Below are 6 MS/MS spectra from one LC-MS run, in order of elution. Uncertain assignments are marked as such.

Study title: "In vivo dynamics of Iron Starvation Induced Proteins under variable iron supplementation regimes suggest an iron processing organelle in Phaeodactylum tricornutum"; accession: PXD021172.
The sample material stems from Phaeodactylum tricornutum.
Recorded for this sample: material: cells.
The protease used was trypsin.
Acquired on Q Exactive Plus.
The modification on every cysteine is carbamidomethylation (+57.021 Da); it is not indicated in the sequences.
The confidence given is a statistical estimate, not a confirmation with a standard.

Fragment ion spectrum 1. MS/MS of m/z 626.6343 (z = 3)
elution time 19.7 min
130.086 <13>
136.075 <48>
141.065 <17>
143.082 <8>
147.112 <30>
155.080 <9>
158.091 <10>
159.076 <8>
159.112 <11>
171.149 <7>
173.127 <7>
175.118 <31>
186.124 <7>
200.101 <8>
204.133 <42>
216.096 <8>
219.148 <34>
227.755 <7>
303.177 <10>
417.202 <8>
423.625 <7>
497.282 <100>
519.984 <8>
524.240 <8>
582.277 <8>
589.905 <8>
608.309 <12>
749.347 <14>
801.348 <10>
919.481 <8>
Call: not identified

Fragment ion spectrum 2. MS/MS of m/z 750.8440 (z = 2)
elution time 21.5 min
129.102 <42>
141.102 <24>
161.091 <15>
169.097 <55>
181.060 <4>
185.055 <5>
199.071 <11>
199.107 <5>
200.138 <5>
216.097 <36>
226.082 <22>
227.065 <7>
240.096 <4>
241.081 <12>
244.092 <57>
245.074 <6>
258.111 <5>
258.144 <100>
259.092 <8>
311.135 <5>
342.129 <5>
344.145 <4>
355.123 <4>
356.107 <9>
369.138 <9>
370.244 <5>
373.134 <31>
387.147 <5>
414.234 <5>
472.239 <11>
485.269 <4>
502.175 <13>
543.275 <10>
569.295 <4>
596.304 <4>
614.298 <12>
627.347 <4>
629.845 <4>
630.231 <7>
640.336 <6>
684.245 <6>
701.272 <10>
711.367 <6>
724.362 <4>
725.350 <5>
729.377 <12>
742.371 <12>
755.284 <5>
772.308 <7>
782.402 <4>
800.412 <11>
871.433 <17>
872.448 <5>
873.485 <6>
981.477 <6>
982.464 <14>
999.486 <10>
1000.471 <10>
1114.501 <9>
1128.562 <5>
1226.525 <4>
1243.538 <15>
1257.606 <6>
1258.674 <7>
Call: unknown

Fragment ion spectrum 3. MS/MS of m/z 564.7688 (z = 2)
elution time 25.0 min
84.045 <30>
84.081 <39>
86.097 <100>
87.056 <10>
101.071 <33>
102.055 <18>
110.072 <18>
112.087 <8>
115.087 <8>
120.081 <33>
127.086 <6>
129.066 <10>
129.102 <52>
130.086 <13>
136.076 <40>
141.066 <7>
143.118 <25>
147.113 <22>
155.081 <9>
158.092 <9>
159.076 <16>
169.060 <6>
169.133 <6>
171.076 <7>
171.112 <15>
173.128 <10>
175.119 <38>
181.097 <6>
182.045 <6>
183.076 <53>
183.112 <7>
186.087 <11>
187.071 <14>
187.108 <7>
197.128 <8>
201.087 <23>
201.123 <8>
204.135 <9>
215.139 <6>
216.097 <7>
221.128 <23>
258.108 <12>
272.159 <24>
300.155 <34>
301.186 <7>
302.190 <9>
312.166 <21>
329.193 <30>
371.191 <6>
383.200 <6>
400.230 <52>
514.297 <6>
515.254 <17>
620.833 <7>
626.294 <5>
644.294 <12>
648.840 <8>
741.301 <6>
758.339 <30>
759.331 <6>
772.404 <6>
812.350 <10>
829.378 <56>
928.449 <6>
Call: no reliable match

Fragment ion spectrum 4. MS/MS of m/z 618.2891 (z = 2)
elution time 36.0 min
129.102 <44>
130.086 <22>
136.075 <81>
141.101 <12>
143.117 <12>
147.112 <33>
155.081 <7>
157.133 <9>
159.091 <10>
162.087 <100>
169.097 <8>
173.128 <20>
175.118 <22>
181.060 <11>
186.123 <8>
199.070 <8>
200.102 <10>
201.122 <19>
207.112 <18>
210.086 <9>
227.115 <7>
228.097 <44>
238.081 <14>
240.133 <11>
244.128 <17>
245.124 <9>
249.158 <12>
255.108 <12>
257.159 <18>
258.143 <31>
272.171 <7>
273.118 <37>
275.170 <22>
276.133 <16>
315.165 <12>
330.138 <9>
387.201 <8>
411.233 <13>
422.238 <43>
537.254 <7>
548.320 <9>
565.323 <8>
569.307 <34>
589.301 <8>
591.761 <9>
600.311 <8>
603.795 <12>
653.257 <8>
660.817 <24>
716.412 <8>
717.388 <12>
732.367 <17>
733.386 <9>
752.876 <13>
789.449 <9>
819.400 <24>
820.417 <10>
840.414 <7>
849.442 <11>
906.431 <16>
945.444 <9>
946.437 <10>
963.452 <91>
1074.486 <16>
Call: TGNGSNSNSNKR
Assignment confidence: likely, 70%
Competing matches: none
Peak annotations: y9 963.452 | b3 273.118 | y7 819.400 | y1 175.118 | y8 906.431 | b3-H2O 255.108 | b4 330.138 | a3 245.124 | y9-H2O 945.444 | y5-H2O 600.311

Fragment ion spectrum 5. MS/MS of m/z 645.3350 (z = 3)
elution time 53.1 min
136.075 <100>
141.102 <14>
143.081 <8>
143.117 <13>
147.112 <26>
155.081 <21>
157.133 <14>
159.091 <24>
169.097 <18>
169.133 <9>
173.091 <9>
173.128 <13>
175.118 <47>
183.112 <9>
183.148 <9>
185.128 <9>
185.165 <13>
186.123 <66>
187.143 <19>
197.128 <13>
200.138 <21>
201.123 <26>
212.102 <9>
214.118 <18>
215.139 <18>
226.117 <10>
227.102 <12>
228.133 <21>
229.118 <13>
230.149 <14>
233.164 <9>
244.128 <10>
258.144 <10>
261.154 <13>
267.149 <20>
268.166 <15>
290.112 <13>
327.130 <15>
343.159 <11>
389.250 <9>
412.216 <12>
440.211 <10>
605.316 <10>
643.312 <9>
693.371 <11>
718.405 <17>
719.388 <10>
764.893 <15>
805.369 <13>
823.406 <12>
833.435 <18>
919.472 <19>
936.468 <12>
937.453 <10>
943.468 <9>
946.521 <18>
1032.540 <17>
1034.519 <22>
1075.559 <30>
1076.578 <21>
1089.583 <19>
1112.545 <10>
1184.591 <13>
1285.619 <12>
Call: no reliable match

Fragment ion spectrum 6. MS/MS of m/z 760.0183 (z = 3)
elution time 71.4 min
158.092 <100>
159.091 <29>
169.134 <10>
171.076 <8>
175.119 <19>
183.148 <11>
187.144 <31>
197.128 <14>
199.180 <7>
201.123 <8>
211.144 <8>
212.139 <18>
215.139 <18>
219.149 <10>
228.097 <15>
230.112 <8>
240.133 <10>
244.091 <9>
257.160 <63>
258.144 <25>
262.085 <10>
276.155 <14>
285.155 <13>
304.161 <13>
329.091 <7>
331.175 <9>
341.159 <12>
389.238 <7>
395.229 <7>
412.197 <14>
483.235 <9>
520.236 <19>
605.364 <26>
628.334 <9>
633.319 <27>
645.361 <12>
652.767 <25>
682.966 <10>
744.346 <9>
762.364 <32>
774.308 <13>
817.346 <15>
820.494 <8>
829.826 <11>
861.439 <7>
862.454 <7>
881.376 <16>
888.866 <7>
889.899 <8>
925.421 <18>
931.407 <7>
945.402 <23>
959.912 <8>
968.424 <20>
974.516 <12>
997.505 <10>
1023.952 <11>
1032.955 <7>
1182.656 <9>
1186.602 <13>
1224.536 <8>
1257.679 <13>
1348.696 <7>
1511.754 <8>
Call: no confident match